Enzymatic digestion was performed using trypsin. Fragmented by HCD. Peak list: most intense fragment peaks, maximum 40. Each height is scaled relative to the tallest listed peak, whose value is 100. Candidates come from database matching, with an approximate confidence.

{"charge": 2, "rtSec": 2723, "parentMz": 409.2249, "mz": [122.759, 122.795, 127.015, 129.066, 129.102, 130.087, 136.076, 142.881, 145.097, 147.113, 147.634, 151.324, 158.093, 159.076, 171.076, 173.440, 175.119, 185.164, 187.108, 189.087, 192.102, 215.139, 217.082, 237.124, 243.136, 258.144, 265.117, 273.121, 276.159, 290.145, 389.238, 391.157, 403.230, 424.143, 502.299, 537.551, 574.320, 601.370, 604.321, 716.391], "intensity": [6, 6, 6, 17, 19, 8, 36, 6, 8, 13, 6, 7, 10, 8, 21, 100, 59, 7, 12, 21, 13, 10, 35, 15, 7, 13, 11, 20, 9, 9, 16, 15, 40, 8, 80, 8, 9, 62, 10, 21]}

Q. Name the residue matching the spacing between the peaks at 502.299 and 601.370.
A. The separation is 99.071, consistent with valine (V) at residue mass 99.068.

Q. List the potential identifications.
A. TDVVIDR (99%)

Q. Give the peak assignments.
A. 502.299 = y4, 601.370 = y5, 175.119 = y1, 403.230 = y3, 217.082 = b2, 716.391 = y6, 189.087 = a2, 273.121 = y2-NH3, 158.093 = y1-NH3, 290.145 = y2

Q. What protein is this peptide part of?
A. Normal mucosa of esophagus-specific gene 1 protein (Nmes1, Q810Q5), residues 38 to 44.

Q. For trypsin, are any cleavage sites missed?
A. Zero missed sites.